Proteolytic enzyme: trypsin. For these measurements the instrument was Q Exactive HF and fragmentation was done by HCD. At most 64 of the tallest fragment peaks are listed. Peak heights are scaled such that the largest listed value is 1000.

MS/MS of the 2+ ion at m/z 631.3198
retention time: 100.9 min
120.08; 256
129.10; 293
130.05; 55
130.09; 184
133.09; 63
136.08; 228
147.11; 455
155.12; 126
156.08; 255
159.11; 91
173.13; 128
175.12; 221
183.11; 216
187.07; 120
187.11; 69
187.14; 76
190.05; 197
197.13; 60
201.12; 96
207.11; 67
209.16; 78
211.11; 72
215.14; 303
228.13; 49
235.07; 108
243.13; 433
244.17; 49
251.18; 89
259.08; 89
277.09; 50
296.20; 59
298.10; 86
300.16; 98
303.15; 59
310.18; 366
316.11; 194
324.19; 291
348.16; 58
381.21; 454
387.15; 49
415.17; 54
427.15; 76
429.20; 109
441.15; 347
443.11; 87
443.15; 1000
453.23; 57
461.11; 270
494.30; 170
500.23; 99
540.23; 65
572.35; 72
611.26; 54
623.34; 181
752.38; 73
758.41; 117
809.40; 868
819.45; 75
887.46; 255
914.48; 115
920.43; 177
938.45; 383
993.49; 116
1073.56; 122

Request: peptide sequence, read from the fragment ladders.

A neutral mass of 1260.625 Da follows from the precursor at m/z 631.3198 with charge 2+.

y series | from C-terminus | start H2O + H+ (19.018):
y1 147.11: +128.09 = K
y2 310.18: +163.07 = Y
y3 381.21: +71.03 = A
y4 494.30: +113.09 = L/I
y5 623.34: +129.04 = E
y6 752.38: +129.04 = E
y7 809.40: +57.02 = G
y8 938.45: +129.05 = E
MH+ exceeds the last y ion by 323.18, corresponding to a stretch that the mass alone does not identify

b series read N-terminus first; origin at a proton (1.007):
b(n) 211.11: +210.10 = a stretch that the mass alone does not identify
b(n) 324.19: +113.08 = L/I
b(n) 453.23: +129.04 = E

So far the sequence reads <gap 210.10>LEGEELAYK, with masses in place of the unread parts. Leu and Ile weigh the same, so both are written L.

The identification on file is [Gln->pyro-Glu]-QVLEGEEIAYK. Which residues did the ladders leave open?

210.10 Da is [Gln->pyro-Glu]-QV, whose residues add up to 210.100.
Calculated mass 1260.624 Da; observed 1260.625 Da.

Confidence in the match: 99%
Fragment assignments: 147.11 [y1], 310.18 [y2], 381.21 [y3], 494.30 [y4], 623.34 [y5], 752.38 [y6], 809.40 [y7], 938.45 [y8], 211.11 [b2], 324.19 [b3], 453.23 [b4], 129.10 [y1-H2O], 130.09 [y1-NH3], 920.43 [y8-H2O], 183.11 [a2], 296.20 [a3], 298.10 [int. EGE-H2O], 300.16 [int. LEG], 316.11 [int. EGE], 429.20 [int. LEGE], 136.08 [immonium Y]